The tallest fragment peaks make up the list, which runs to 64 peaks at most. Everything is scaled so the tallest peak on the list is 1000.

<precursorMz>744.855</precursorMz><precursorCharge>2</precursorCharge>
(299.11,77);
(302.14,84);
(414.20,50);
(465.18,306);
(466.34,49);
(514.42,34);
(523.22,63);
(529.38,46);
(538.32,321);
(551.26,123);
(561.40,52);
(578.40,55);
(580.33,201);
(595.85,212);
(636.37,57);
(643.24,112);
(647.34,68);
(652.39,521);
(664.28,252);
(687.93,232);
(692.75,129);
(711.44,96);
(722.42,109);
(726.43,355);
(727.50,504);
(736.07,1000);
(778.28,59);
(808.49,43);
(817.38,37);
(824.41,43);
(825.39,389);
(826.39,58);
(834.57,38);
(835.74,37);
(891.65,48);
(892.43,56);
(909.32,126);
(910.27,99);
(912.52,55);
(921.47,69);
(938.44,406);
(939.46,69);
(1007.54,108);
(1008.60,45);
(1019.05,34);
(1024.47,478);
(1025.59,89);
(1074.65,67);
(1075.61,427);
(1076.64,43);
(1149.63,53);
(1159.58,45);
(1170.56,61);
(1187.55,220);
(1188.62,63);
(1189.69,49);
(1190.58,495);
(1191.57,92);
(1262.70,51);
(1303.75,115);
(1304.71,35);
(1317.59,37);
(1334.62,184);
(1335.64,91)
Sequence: NALDHLNMDYFK[+8.0142]
Confidence: 99%
Mods: a heavy SILAC label on K12; Intensity explained: 79%; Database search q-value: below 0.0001; Neutral mass: 1487.695 Da
Peak identities:
  736.07 precursor-H2O^2
  652.39 y10^2
  1190.58 y9
  1024.47 b9
  1075.61 y8
  938.44 y7
  825.39 y6
  538.32 y8^2
  465.18 y3
  664.28 b6
  687.93 y11^2
  1187.55 b10
  595.85 y9^2
  580.33 y4
  1334.62 b11
  909.32 b8
  551.26 b5
  1303.75 y10
  1007.54 b9-NH3
  711.44 y5
  1191.57 y9 iso1
  1335.64 b11 iso1
  1025.59 b9 iso1
  302.14 y2
  299.11 b3
  921.47 y7-NH3
  939.46 y7 iso1
  647.34 b6-NH3
  523.22 a5
  1188.62 b10 iso1
  1170.56 b10-NH3
  778.28 b7
  826.39 y6 iso1
  636.37 a6
  892.43 b8-NH3
  414.20 b4
  466.34 y3 iso1
  1159.58 a10
  1008.60 b9-NH3 iso1
  1076.64 y8 iso1
  1317.59 b11-NH3
  1304.71 y10 iso1

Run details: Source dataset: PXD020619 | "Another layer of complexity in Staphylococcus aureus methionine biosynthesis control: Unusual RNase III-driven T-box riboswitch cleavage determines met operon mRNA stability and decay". Taxon: Staphylococcus aureus subsp. aureus str. Newman. Recorded for this sample: strain: Newman; material: cells; medium: chemically defined medium without methionine; treatment: methionine addition after methionine deprivation; dose: 10 mM methionine. Digested with trypsin. Low-resolution MS/MS; allow 0.5 m/z on fragment masses.